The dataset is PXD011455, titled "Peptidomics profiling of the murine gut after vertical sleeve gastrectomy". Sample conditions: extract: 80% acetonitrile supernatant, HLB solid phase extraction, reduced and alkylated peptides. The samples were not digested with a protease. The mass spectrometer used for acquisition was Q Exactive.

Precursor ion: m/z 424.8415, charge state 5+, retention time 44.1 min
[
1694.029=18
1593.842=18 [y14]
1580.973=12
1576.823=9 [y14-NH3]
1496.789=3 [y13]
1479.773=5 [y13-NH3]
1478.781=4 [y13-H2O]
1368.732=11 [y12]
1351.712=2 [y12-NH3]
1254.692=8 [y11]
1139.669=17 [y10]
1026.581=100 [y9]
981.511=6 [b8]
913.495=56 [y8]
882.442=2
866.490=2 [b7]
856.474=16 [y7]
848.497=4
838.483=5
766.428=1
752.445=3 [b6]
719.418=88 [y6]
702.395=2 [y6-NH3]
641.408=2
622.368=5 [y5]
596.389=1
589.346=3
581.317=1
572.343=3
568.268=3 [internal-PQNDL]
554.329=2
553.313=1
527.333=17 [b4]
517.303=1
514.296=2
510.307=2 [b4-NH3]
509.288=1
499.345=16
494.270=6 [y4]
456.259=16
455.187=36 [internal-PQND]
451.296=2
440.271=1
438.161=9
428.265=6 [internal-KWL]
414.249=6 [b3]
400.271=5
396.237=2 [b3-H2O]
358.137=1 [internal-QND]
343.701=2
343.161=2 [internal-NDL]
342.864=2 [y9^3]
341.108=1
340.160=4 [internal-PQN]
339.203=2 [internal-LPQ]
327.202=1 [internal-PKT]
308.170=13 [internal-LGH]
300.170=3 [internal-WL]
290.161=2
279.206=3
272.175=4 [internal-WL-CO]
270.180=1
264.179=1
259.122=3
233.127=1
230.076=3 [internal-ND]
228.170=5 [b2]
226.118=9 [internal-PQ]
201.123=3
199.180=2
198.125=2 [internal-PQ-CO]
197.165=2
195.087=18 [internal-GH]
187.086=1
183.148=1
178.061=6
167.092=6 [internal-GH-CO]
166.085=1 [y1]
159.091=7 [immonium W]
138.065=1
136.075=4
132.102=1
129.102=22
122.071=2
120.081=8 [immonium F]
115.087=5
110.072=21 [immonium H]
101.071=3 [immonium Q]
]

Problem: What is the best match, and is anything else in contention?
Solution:
  VKWLPQNDLLGHPKTRAF [confident, 99%]

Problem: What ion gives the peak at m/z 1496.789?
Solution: The annotation at m/z 1496.789 is y13, which stands for the last 13 residues (QNDLLGHPKTRAF), charge 1+.

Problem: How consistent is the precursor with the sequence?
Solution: m/z (calc) = 424.8411; error = +1.0 ppm.